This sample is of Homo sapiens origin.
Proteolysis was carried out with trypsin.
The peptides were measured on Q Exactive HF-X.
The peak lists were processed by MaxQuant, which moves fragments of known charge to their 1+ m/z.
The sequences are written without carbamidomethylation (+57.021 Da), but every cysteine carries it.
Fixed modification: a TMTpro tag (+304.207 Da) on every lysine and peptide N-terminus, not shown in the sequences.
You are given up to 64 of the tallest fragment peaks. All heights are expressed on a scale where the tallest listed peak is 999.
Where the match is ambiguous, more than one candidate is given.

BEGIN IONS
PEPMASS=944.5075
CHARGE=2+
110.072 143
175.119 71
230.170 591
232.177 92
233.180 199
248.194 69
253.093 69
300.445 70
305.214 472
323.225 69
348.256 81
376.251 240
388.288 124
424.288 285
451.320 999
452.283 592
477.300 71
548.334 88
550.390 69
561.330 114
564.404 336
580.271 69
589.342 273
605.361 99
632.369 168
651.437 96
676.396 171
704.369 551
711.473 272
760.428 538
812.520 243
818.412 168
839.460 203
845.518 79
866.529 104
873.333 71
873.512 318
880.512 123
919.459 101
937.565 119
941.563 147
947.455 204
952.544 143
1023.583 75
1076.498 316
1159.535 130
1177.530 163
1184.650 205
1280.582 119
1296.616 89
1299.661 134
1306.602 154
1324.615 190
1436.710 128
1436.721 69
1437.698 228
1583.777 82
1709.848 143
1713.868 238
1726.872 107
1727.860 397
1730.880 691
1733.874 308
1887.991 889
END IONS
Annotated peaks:
mz,ion
451.320,y1 +K
564.404,y2 +L
711.473,y3 +F
812.520,y4 +T
941.563,y5 +E
1184.650,y7 +NE
452.283,b1 +F
589.342,b2 +H
704.369,b3 +D
818.412,b4 +N
947.455,b5 +E
1076.498,b6 +E
1324.615,b8 +TF
1437.698,b9 +L
1159.535,b7-H2O
580.271,b7-H2O²⁺
1306.602,b8-H2O
424.288,a1
919.459,a5
1296.616,a8
253.093,HD internal
110.072,H immonium
305.214,tag ion
Suggested sequence: FHDNEETFLK, confident
PTMs: only the fixed ones
Chemical formula: C74[13C]14H132N16[15N]4O25
Intensity explained: 45%
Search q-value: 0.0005
From protein: Albumin (ALB, P02768)
Position in protein: 151-160
Precursor neutral mass: 1887.000 Da
Specificity: one end was not made by the enzyme